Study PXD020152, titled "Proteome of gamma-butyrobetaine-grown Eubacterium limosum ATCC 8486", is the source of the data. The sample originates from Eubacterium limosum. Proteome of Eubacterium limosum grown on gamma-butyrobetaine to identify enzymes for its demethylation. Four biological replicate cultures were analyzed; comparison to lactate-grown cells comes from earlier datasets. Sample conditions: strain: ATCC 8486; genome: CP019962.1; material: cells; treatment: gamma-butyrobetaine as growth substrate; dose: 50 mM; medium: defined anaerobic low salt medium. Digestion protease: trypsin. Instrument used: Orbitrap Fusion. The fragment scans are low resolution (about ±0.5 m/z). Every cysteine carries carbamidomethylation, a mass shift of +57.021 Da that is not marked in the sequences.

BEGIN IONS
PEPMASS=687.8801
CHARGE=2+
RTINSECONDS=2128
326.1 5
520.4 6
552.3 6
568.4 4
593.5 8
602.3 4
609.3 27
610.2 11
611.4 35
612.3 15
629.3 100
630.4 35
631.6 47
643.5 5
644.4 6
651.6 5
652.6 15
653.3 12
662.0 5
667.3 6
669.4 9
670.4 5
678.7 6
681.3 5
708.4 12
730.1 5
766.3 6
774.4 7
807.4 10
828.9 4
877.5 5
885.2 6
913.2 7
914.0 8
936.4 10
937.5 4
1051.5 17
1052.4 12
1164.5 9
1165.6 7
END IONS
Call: LPIDEVVGYIEK
P(correct): 0.99
Alternatives: none
PTMs: none; Precursor mass error: +1.0 ppm; Bond coverage: 8 of 11; From protein: Glycine--tRNA ligase (glyQS, A0AAC9QTM0); Position in protein: 446-457; Neutral mass: 1373.746 Da
Annotation:
m/z 552.3: y4
m/z 609.3: y5
m/z 708.4: y6
m/z 807.4: y7
m/z 936.4: y8
m/z 1051.5: y9
m/z 1164.5: y10
m/z 631.6: y11++
m/z 568.4: b5
m/z 667.3: b6
m/z 766.3: b7
m/z 610.2: y5 iso1
m/z 937.5: y8 iso1
m/z 1052.4: y9 iso1
m/z 1165.6: y10 iso1